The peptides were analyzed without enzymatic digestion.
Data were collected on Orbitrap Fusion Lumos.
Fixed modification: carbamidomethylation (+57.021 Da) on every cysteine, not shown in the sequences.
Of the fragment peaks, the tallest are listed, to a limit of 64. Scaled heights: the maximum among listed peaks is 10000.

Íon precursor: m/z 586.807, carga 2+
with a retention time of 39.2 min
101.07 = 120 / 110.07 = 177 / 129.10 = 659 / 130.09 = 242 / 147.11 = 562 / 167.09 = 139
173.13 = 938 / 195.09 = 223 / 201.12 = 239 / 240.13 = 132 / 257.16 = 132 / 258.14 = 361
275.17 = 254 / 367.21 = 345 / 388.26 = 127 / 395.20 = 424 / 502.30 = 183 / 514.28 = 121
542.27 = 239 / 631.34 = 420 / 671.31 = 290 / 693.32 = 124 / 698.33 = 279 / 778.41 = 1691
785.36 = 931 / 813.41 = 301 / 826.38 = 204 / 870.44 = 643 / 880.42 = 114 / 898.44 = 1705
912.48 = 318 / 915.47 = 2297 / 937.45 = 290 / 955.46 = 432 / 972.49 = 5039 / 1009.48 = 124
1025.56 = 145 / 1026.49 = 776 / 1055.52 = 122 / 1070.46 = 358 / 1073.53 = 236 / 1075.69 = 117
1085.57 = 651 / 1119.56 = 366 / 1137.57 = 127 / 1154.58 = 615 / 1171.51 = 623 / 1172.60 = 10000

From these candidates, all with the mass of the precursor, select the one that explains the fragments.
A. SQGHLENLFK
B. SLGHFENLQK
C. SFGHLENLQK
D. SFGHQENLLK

Answer: B

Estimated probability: 0.99
Explained peaks: y(1)+ = 147.11; y(2)+ = 275.17; y(3)+ = 388.26; y(4)+ = 502.30; y(5)+ = 631.34; y(6)+ = 778.41; y(7)+ = 915.47; y(8)+ = 972.49; y(9)+ = 1085.57; b(2)+ = 201.12; b(3)+ = 258.14; b(4)+ = 395.20; b(5)+ = 542.27; b(6)+ = 671.31; b(7)+ = 785.36; b(8)+ = 898.44; b(9)+ = 1026.49; y(1)-H2O+ = 129.10; y(1)-NH3+ = 130.09; y(2)-H2O+ = 257.16; y(8)-NH3+ = 955.46; b(3)-H2O+ = 240.13; b(9)-NH3+ = 1009.48; a(2)+ = 173.13; a(4)+ = 367.21; a(5)+ = 514.28; a(8)+ = 870.44; parent+ = 1172.60; internal-GH-CO = 167.09; internal-GH = 195.09; imm(Q) = 101.07; imm(H) = 110.07